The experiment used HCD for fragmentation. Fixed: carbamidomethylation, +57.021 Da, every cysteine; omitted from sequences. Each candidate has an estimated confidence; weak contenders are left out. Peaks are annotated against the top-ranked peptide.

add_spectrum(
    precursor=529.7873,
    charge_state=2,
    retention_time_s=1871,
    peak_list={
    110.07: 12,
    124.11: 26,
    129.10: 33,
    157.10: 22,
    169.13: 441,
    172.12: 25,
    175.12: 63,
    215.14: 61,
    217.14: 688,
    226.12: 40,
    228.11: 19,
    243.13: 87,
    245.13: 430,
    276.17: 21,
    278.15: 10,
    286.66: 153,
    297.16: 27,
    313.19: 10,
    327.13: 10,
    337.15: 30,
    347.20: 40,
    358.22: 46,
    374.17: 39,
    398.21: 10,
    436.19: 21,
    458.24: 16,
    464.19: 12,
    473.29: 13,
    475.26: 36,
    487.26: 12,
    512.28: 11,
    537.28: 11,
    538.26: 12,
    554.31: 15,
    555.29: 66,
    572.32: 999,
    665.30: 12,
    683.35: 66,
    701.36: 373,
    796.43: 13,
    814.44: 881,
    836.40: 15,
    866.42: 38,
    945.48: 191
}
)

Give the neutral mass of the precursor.
1057.560 Da, calculated as (m/z − 1.00728) × 2.

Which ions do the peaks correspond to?
175.12 y1+ +R | 276.17 y2+ +T | 347.20 y3+ +A | 475.26 y4+ +Q | 572.32 y5+ +P | 286.66 y5++ | 701.36 y6+ +E | 814.44 y7+ +I | 945.48 y8+ +M | 245.13 b2+ +IM | 358.22 b3+ +I | 487.26 b4+ +E | 458.24 y4-NH3+ | 554.31 y5-H2O+ | 555.29 y5-NH3+ | 278.15 y5-NH3++ | 683.35 y6-H2O+ | 796.43 y7-H2O+ | 217.14 a2+ | 215.14 IE-CO internal | 226.12 PQ internal | 243.13 IE internal | 297.16 PQA internal | 374.17 MIE internal | 398.21 PQAT internal

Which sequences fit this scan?
1. IMIEPQATR	secure, 99%

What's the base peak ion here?
The signal at m/z 572.32 corresponds to y5+, namely the last 5 residues (PQATR), charge 1+.